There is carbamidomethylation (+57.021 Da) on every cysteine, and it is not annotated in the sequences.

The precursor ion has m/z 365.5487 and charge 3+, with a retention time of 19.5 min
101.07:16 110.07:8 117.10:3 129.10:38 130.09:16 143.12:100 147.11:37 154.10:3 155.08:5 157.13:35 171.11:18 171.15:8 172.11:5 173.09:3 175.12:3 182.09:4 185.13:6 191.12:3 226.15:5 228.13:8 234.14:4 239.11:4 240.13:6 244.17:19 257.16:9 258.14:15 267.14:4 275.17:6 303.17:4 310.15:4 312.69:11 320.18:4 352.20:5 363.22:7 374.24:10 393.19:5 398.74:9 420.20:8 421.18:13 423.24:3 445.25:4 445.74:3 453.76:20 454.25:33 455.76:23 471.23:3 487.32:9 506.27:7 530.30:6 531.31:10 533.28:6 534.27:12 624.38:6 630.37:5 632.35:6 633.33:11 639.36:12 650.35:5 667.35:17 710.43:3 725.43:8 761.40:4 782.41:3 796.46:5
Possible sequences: {"AVQATHIVQK": "firm, 99%"}
Formula: C48H83N15O14
Explained intensity: 62%
Bonds covered: 8 of 9
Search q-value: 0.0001
Precursor neutral mass: 1093.624 Da
Peaks accounted for: 147.11 y1 | 275.17 y2 | 374.24 y3 | 487.32 y4 | 244.17 y4^2 | 624.38 y5 | 312.69 y5^2 | 725.43 y6 | 363.22 y6^2 | 796.46 y7 | 398.74 y7^2 | 171.11 b2 | 129.10 y1-H2O | 130.09 y1-NH3 | 257.16 y2-H2O | 258.14 y2-NH3 | 453.76 y8-H2O^2 | 454.25 y8-NH3^2 | 352.20 b4-H2O | 143.12 a2 | 155.08 int(AT-H2O) | 173.09 int(AT) | 228.13 int(VQ) | 239.11 int(TH) | 310.15 int(ATH) | 423.24 int(ATHI) | 101.07 imm(Q) | 110.07 imm(H)

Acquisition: Sample species: Marchantia polymorpha. The sample: run type: fraction series; material: thallus with rhizoids; pooled conditions: Tak-1, Tak-2, Mpfer-1, Mpmri-1; extract: strong cation exchange fractionation; fraction: SCX fraction 7. Digestion of the proteins employed trypsin. The spectra come from Q Exactive Plus, and fragmentation was by HCD.